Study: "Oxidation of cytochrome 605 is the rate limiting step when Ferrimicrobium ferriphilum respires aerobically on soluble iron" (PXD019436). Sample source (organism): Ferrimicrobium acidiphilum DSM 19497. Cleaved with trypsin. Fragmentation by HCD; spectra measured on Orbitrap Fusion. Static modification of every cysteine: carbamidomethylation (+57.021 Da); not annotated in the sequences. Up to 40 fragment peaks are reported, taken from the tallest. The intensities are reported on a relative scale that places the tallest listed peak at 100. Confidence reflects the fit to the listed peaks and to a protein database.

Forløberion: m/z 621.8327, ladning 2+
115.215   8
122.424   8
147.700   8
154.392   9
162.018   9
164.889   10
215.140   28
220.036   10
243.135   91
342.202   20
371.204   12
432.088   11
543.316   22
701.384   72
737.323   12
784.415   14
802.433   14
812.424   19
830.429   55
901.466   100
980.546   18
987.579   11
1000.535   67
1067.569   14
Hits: {"LEVAEGTPEVAK": "90%"}
Modified residues: none
Error: +0.4 ppm
Matched intensity: 74%
Bonds covered: 5 of 11
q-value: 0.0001
Measured neutral mass: 1241.651 Da
Specificity: one end was not made by the enzyme
Residues the ladder does not order: L1-E2, G6-T7, P8-K12
What each peak is:
mz,ion
215.140,a2
243.135,b2
342.202,b3
543.316,y5
701.384,y7
812.424,y8-H2O
830.429,y8
901.466,y9
1000.535,y10